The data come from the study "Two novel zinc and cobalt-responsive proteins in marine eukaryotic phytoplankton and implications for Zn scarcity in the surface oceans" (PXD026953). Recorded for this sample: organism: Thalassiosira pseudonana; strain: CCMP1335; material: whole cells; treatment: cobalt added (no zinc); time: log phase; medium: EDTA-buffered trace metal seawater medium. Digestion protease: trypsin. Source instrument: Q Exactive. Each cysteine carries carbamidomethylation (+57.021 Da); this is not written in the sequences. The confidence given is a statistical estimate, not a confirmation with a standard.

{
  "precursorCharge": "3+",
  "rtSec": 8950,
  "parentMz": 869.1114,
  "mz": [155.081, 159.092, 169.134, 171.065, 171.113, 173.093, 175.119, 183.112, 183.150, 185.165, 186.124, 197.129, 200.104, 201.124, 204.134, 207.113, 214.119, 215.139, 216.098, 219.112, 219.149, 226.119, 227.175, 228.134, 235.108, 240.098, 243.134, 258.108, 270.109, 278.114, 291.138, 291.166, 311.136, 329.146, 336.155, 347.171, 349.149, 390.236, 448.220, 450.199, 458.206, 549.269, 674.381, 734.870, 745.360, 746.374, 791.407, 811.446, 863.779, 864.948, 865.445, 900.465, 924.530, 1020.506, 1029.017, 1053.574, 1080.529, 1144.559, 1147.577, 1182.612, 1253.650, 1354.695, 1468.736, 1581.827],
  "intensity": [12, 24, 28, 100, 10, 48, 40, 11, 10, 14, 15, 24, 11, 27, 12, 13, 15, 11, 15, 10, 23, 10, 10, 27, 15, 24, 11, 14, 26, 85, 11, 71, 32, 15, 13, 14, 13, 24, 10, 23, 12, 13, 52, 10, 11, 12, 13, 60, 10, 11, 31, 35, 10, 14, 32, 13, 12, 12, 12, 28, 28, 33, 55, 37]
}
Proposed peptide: TAYNVEQAFINTAEEIHGNIVSGK
Match confidence: fairly high, 90%
Alternative assignments: none close
Backbone bonds with an ion: 18 of 23
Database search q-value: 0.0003
Protein match: Uncharacterized protein (THAPSDRAFT_18220, B8C8T6)
Precursor neutral mass: 2604.312 Da
Fragment annotation: 155.081 = b2-H2O, 173.093 = b2, 186.124 = y2-H2O, 200.104 = QA internal, 204.134 = y2, 207.113 = AY-CO internal, 214.119 = NV internal, 215.139 = EI-CO internal, 216.098 = NT internal, 219.112 = AF internal, 228.134 = IN internal, 235.108 = AY internal, 240.098 = EQ-H2O internal, 243.134 = EI internal, 258.108 = EQ internal, 278.114 = YN internal, 291.166 = y3, 311.136 = EQA-H2O internal, 329.146 = EQA internal, 336.155 = b3, 347.171 = QAF internal, 349.149 = AYN internal, 390.236 = y4, 448.220 = AYNV internal, 450.199 = b4, 549.269 = b5, 674.381 = y7, 734.870 = y14++, 791.407 = y15++, 811.446 = y8, 864.948 = y16++, 900.465 = y17++, 924.530 = y9, 1020.506 = y19-NH3++, 1029.017 = y19++, 1053.574 = y10, 1182.612 = y11, 1253.650 = y12, 1354.695 = y13, 1468.736 = y14, 1581.827 = y15